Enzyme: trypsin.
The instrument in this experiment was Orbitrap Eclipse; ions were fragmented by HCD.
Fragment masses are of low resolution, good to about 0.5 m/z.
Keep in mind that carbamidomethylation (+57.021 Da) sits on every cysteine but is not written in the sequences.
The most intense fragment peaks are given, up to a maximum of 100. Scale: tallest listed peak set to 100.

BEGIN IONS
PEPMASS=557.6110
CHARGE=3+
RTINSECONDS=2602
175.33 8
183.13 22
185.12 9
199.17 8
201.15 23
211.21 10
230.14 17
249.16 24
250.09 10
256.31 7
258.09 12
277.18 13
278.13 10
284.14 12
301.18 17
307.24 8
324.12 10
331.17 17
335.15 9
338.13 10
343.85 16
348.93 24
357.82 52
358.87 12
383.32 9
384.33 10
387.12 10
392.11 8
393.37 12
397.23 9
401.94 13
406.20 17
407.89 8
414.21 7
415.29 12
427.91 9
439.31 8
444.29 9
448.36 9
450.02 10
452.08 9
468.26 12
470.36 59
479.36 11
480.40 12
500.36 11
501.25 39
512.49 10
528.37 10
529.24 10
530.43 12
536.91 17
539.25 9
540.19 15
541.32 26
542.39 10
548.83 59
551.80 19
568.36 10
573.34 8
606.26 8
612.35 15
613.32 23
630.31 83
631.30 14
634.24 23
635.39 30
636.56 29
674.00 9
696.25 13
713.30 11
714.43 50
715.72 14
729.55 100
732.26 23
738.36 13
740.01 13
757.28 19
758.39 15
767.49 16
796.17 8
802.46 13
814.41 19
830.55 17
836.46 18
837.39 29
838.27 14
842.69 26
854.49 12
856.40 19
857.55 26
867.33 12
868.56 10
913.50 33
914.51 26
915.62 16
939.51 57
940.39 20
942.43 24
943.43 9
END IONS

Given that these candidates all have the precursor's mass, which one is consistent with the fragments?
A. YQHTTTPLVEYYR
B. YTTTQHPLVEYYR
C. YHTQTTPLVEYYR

C, sequence YHTQTTPLVEYYR.

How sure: secure, 99%
Assignments:
- 175.33: y1
- 301.18: b2
- 338.13: y2
- 357.82: b6-18^2
- 415.29: b7^2
- 470.36: y7^2
- 501.25: y3
- 613.32: b5-18 or y4-17
- 630.31: y4
- 635.39: y10^2
- 729.55: y5
- 732.26: b6
- 939.51: y7
- 940.39: y7 isotope
- 942.43: b8
- 943.43: b8 isotope